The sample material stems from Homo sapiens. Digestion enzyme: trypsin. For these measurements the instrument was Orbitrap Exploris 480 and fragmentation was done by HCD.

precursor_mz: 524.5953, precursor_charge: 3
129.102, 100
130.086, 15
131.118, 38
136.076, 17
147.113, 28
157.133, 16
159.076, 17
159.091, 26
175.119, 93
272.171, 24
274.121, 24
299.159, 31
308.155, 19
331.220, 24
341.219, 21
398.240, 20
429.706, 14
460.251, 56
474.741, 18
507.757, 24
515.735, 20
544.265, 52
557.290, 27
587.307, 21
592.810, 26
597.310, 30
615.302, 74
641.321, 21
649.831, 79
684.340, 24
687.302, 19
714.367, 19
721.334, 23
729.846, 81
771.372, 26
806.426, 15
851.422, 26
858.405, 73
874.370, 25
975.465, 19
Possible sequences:
- RIC(+57.02)NAVSSSHGLDR, confident, 99%
Monoisotopic mass: 1570.7634 Da
Explained intensity: 41%
Cleavages seen: 8 of 13
Protein: Histone acetyltransferase KAT6A (KAT6A, Q92794)
Protein positions: 31-44
Precursor neutral mass: 1570.764 Da
Termini: one end was not made by the enzyme
Residues the ladder does not order: R1-N4, G11-D13
Labelled peaks:
129.102, 100 none
130.086, 15 none
131.118, 38 none
136.076, 17 none
147.113, 28 none
157.133, 16 none
159.076, 17 none
159.091, 26 none
175.119, 93 y1
272.171, 24 none
274.121, 24 none
299.159, 31 y5 2+
308.155, 19 b5 2+
331.220, 24 none
341.219, 21 none
398.240, 20 none
429.706, 14 y8 2+
460.251, 56 y4
474.741, 18 none
507.757, 24 none
515.735, 20 none
544.265, 52 b4
557.290, 27 none
587.307, 21 a5
592.810, 26 none
597.310, 30 y5
615.302, 74 b5
641.321, 21 none
649.831, 79 none
684.340, 24 y6
687.302, 19 none
714.367, 19 b6
721.334, 23 none
729.846, 81 none
771.372, 26 y7
806.426, 15 none
851.422, 26 none
858.405, 73 y8
874.370, 25 none
975.465, 19 b9